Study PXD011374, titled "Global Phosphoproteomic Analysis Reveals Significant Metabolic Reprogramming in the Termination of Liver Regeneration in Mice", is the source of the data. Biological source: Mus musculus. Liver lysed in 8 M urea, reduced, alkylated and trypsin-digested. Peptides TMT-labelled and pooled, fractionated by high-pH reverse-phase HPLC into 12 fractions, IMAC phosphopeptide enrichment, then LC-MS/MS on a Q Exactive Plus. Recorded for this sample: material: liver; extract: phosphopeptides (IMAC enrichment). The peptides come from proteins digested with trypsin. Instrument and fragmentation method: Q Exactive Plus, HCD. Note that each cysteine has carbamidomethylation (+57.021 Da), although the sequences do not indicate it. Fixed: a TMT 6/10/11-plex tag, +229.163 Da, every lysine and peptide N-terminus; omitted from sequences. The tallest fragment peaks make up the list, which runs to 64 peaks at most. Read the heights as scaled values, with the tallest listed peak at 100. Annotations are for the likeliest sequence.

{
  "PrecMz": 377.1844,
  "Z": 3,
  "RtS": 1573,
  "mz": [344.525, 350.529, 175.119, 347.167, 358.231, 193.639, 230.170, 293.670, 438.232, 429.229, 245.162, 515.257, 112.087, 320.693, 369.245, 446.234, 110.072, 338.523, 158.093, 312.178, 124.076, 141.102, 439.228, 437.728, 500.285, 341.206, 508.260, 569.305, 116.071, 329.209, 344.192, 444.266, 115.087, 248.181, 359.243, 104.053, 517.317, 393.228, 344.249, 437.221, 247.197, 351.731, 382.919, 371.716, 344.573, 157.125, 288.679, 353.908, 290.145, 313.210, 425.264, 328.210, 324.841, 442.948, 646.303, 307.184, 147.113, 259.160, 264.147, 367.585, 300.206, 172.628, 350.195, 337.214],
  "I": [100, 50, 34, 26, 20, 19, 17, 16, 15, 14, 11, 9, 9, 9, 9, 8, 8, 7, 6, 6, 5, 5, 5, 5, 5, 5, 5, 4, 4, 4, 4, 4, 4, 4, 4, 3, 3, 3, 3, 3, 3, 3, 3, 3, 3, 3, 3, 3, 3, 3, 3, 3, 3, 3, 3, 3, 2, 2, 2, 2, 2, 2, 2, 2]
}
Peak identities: immonium M = 104.053; immonium R-NH3 = 112.087; y1-NH3+ = 158.093; y1+ = 175.119; b1++ = 193.639; tag ion = 230.170; b2++ = 259.160; y2+ = 290.145; b3-H3PO4++ = 293.670; p-H3PO4+++ = 344.525; y3+ = 347.167; b5-H3PO4++ = 371.716; b6-H3PO4++ = 429.229; y4+ = 446.234; b2-NH3+ = 500.285; y5-H3PO4+ = 515.257; b2+ = 517.317; y6-H3PO4+ = 646.303
Potential peptides: {"RMS[+79.9663]VGDR": "99%"}
Modified residues: phosphorylation on S3; Elemental formula: C39[13C]4H78N14[15N]O16PS; Monoisotopic mass: 1128.5314 Da; Error: -0.0 ppm; Matched intensity: 52%; Protein match: Tensin-1 (Tns1, E9Q0S6); Residues: 1545-1551; Precursor neutral mass: 1128.531 Da; Residues whose order the peaks leave open: none